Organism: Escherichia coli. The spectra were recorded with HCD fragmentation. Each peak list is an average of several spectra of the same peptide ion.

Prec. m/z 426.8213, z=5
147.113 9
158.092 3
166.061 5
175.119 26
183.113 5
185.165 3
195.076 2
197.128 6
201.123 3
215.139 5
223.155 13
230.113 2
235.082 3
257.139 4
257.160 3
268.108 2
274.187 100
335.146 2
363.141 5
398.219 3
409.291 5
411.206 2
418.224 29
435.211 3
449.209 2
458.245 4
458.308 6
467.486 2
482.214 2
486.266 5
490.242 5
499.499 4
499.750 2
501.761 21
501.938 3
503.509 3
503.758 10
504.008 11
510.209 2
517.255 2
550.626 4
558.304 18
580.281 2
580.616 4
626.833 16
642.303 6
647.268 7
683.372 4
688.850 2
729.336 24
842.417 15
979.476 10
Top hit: TQNHFHIHISC(+57.02)IRPDVR
P(correct): 0.99
Mods: carbamidomethylation on C11; Intensity explained: 56%; Bonds covered: 10 of 16; Protein: CDP-diacylglycerol pyrophosphatase (cdh, P06282); Organism: Escherichia coli
Interpreted peaks:
mz,ion
175.119,y1 +R
274.187,y2 +V
486.266,y4 +PD
458.245,y7^2 +C(+57.02)IR
501.761,y8^2 +S
558.304,y9^2 +I
626.833,y10^2 +H
418.224,y10^3
683.372,y11^2 +I
550.626,y13^3 +FH
230.113,b2 +TQ
158.092,y1-NH3
257.160,y2-NH3
183.113,IS-H2O internal
201.123,IS internal
398.219,FHI internal
517.255,SC(+57.02)IR internal